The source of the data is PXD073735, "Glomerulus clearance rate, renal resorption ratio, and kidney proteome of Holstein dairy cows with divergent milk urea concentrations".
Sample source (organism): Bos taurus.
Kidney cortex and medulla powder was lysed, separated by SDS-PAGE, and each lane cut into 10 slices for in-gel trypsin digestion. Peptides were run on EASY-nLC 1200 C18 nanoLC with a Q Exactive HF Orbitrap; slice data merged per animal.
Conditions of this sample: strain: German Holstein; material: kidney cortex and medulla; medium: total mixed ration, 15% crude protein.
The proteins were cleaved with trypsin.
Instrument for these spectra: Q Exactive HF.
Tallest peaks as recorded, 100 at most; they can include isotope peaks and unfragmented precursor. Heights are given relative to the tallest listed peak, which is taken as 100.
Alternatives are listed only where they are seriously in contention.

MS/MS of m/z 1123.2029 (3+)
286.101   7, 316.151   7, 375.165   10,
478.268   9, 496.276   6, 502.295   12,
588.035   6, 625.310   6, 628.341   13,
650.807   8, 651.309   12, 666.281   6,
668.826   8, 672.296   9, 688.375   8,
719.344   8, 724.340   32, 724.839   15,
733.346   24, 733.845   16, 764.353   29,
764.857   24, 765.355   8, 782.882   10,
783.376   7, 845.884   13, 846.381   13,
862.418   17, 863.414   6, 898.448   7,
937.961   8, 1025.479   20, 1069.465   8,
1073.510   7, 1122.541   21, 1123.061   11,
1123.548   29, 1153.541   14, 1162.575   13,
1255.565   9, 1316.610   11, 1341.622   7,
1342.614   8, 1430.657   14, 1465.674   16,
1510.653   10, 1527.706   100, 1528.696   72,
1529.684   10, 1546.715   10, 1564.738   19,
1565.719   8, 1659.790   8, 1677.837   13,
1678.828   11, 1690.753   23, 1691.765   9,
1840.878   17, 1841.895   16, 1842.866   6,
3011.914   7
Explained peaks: SEV internal (316.15), YPN internal (375.17), b5-H2O (478.27), b5 (496.28), y4 (502.30), b12^2 (625.31), PNYQY internal (666.28), b13^2 (668.83), y5 (688.38), b14-H2O^2 (724.34), b14-H2O^2 M+1 (724.84), b14^2 (733.35), b14^2 M+1 (733.85), y11^2 (764.35), y11^2 M+1 (764.86), y11^2 M+2 (765.36), b15^2 (782.88), y12^2 (845.88), y12^2 M+1 (846.38), y6 (862.42), y6 M+1 (863.41), y7 (1025.48), b10-H2O (1073.51), y8 (1153.54), b11 (1162.58), y9 (1316.61), y10 (1430.66), b14 (1465.67), y11-NH3 (1510.65), y11 (1527.71), b15-H2O (1546.72), b15 (1564.74), b16-H2O (1659.79), b16 (1677.84), b16 M+1 (1678.83), y12 (1690.75), y12 M+1 (1691.77), b17 (1840.88), b17 M+1 (1841.90)
Proposed sequence: EGPIVIHTDEASSEVLYPNYQYC(+71.04)WNLQK
Confidence in the match: 99%
Modifications: propionamide on C23
Monoisotopic mass: 3366.5867 Da
Error: +0.1 ppm
Bond coverage: 15 of 27
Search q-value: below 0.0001
Protein: Lysophosphatidic acid phosphatase type 6 (ACP6, A6H757)
Protein positions: 187-214
Stretches of unproven order: E1-V5, I6-A11, N25-K28